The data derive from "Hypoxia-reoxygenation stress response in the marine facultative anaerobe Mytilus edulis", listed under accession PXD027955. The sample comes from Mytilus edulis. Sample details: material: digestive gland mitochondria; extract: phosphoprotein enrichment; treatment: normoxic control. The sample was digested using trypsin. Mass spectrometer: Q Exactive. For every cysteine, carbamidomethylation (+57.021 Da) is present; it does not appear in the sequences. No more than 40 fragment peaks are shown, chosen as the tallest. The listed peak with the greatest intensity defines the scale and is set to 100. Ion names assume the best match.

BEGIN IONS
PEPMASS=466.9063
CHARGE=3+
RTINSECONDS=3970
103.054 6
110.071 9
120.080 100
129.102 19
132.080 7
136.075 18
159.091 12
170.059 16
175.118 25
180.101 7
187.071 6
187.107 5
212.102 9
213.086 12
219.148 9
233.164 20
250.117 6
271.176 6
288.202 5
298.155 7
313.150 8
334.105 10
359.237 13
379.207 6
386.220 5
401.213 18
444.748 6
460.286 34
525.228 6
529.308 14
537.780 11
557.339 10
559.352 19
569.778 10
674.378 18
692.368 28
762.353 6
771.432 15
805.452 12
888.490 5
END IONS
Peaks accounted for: 120.080: imm F | 136.075: imm Y | 175.118: y1 | 187.071: int. GE | 233.164: a2 | 334.105: int. GEM[+15.9949] | 401.213: y3 | 529.308: y4 | 537.780: y9-64^2 | 569.778: y9^2 | 692.368: y5 | 805.452: y6 | 888.490: y7-64
Peptide: FLGEM[+15.9949]IYKPER
Confidence: high
Other candidates: n/a
PTMs: oxidation on M5
Elemental formula: C64H99N15O18S
Calculated monoisotopic mass: 1397.7013 Da
Explained intensity: 50%
Backbone bonds with an ion: 6 of 10
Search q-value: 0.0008
Residues whose order the peaks leave open: F1-L2, G3-M5, P9-E10
Likely interfering peptide: WKPNTPDVTALR/3 at m/z 466.59, with 288.202: y2 | 359.237: y3 | 460.286: y4 | 559.352: y5 | 674.378: y6 | 771.432: y7